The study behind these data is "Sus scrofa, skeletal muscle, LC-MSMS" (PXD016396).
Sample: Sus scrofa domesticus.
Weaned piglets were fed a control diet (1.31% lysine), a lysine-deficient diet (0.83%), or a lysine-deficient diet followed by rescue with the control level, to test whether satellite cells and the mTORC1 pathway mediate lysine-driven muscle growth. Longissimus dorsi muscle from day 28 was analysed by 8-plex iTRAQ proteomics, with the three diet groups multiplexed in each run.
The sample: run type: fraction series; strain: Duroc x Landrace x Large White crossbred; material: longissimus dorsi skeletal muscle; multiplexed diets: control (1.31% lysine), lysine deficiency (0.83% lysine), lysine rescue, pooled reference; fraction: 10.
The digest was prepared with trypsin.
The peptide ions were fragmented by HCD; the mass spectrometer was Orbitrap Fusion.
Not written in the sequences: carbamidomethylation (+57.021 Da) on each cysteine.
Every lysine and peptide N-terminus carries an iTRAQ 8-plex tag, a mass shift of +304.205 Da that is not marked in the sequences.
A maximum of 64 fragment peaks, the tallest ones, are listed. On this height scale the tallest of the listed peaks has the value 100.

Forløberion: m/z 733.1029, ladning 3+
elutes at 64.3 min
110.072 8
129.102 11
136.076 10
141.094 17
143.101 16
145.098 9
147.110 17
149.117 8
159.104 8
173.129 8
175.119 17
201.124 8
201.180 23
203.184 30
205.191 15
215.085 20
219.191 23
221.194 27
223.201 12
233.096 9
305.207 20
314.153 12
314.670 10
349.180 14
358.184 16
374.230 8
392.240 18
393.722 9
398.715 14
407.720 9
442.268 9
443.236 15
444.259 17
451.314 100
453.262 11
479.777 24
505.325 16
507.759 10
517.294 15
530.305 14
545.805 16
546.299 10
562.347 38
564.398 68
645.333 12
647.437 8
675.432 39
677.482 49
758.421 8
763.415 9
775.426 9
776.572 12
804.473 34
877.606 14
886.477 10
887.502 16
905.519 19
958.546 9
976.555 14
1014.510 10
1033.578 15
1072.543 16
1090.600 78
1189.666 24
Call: SLGIETAGGVMTVLIK 75%; SLGLETAGGVMTVLIK 20%
I/L variants: identical fragment masses.
Precursor neutral mass: 2196.287 Da
Labelled peaks (first sequence):
- 451.314: y1
- 564.398: y2
- 677.482: y3
- 877.606: y5
- 392.240: b1
- 505.325: b2
- 562.347: b3
- 675.432: b4
- 804.473: b5
- 905.519: b6
- 976.555: b7
- 1033.578: b8
- 1090.600: b9
- 1189.666: b10
- 887.502: b6-H2O
- 958.546: b7-H2O
- 647.437: a4
- 173.129: TV-CO internal
- 201.124: TV internal
- 215.085: MT-H2O internal
- 233.096: MT internal